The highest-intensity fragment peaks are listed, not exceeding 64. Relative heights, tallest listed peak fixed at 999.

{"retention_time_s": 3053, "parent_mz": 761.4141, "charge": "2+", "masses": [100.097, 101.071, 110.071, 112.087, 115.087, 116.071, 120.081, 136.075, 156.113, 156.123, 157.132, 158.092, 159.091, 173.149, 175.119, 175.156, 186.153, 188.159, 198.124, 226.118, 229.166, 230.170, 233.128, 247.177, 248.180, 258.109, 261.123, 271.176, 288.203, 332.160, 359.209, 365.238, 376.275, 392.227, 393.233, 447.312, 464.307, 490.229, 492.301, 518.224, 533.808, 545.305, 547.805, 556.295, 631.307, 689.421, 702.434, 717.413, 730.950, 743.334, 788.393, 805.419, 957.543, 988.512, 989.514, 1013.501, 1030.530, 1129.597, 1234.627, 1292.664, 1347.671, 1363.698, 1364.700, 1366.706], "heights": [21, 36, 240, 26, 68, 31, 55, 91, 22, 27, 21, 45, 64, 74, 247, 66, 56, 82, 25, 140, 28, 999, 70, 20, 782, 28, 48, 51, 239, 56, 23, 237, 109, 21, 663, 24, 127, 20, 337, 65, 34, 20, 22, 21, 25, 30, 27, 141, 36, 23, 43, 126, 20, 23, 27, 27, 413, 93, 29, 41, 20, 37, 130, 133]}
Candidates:
1) [TMT6plex]-YVPQPYAGEIR (prob. 0.99)
PTMs: a TMT 6/10/11-plex tag on the N-terminus
Monoisotopic mass: 1520.8190 Da
Precursor mass error: -3.5 ppm
Cleavages seen: 6 of 10
Order not fixed by the main ion series: P3-Q4, P5-Y6, A7-E9
Peak labels: 101.071: Q immonium, 112.087: R-NH3 immonium, 136.075: Y immonium, 158.092: y1-NH3, 175.119: y1, 198.124: int PQ-CO, 226.118: int PQ, 230.170: whole tag, 233.128: int PY-CO, 258.109: int AGE, 261.123: int PY, 271.176: y2-NH3, 288.203: y2, 332.160: int PYA, 365.238: a1, 393.233: b1, 464.307: a2, 492.301: b2, 518.224: int PYAGE, 545.305: y5, 556.295: y10-H2O(2+), 631.307: int PYAGEI, 689.421: a4, 717.413: b4, 788.393: y7-NH3, 805.419: y7, 1013.501: y9-NH3, 1030.530: y9, 1129.597: y10, 1234.627: b9

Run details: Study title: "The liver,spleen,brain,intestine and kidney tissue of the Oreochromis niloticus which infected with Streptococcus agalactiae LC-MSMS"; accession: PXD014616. Species sampled: Oreochromis niloticus niloticus. Conditions of this sample: fraction: 10. Peptides were generated by digestion with trypsin. MS/MS on Q Exactive, fragmentation by HCD.